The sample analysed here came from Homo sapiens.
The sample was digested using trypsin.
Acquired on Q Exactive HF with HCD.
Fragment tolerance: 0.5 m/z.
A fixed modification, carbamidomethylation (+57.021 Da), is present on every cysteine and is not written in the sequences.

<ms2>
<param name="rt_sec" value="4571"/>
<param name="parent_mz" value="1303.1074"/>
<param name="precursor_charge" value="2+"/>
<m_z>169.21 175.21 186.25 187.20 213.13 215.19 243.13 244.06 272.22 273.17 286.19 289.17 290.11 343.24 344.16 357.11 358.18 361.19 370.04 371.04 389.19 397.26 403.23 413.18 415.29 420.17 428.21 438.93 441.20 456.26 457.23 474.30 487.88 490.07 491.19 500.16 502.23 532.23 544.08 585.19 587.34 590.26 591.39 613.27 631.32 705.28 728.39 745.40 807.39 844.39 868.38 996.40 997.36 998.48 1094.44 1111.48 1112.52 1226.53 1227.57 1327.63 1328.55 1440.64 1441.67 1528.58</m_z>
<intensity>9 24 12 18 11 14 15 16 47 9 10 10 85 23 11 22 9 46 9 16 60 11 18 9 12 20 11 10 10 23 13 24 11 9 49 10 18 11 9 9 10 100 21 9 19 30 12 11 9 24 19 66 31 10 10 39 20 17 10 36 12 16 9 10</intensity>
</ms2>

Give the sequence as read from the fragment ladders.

For the precursor at m/z 1303.1074 in charge state 2+, the neutral mass is 2604.200 Da.

y-ion ladder, read starting at the C-terminus, from H2O plus a proton (19.018):
y2 289.17: +270.15 = possibly N + R
y3 420.17: +131.00 = M
y4 491.19: +71.02 = A
y5 590.26: +99.07 = V
y6 705.28: +115.02 = D
y7 868.38: +163.10 = Y
y8 996.40: +128.02 = K/Q
y9 1111.48: +115.08 = D
y10 1226.53: +115.05 = D
y11 1327.63: +101.10 = T
y12 1440.64: +113.01 = L/I
Remainder from the last y ion to MH+: 1164.57 = a gap that this step does not resolve

Series: b; read from: N-terminus; start: a proton (1.007):
b ion 290.11: +289.10 = possibly C(+57.02) + E
b ion 389.19: +99.08 = V
b ion 502.23: +113.04 = L/I
b ion 631.32: +129.09 = E
b ion 745.40: +114.08 = N
b ion 844.39: +98.99 = V

b 844.39 plus y 1440.64 differs from the neutral mass plus two protons by 321.18 = a gap that this step does not resolve

From these steps alone: {289.10}VLENV{321.18}LTDD(K/Q)YDVAM{270.15}. Each L may be isoleucine.

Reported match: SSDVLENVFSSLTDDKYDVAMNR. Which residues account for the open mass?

289.10 Da is SSD, whose residues add up to 289.091.
321.18 Da is FSS, whose residues add up to 321.132.
270.15 Da is NR, whose residues add up to 270.144.
Its calculated mass is 2604.201 Da, and the precursor gives 2604.200.

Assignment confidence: confident
Matched peaks: 175.21 (y1 or b2), 289.17 (y2), 290.11 (b3), 361.19 (a4), 371.04 (b4-H2O), 389.19 (b4), 403.23 (y3-NH3), 420.17 (y3), 491.19 (y4), 502.23 (b5), 590.26 (y5), 591.39 (y5 isotope), 613.27 (b6-H2O), 631.32 (b6), 705.28 (y6), 728.39 (b7-NH3), 745.40 (b7), 844.39 (b8), 868.38 (y7), 996.40 (y8), 997.36 (y8 isotope), 1094.44 (y9-NH3), 1111.48 (y9), 1112.52 (y9 isotope), 1226.53 (y10), 1227.57 (y10 isotope), 1327.63 (y11), 1328.55 (y11 isotope), 1440.64 (y12), 1441.67 (y12 isotope)